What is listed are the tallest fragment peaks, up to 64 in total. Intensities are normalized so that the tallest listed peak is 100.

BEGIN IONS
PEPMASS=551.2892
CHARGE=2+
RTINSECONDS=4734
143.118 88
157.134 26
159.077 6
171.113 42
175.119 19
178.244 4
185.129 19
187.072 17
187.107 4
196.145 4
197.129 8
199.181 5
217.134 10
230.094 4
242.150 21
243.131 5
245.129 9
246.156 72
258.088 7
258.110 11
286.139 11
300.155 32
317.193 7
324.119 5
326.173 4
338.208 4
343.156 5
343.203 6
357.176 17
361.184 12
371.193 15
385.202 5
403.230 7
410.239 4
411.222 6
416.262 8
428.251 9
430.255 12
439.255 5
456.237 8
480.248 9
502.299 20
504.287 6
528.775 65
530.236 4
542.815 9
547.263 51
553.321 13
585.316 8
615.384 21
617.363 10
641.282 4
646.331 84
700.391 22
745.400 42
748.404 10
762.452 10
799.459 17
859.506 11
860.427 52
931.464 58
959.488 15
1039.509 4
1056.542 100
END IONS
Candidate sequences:
- GLADVVWDAR - 99%
Modified residues: none
Elemental formula: C49H76N14O15
Calculated mass: 1100.5615 Da
Precursor mass error: +2.2 ppm
Intensity explained: 52%
Bond coverage: 8 of 9
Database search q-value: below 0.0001
Order not fixed by the main ion series: G1-L2
Labelled peaks:
143.118 → a2
159.077 → int. AD-CO
171.113 → b2
175.119 → y1
187.072 → int. AD
242.150 → b3
246.156 → y2
286.139 → int. ADV
300.155 → int. LAD
357.176 → b4
361.184 → y3
530.236 → y4-NH3
547.263 → y4
646.331 → y5
745.400 → y6
860.427 → y7
931.464 → y8
Another precursor seems to contribute: IAGELLPC(cam)VFHVAAR [z=3] - b2 185.129, y3 317.193, b4 371.193, y4 416.262, y5 553.321, y6 700.391, y7 799.459, y8 959.488, y9 1056.542

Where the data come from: Species: Moorella thermoacetica ATCC 39073. Cleavage enzyme: trypsin. Peptides were fragmented with HCD and the spectra were recorded on Orbitrap Fusion Lumos.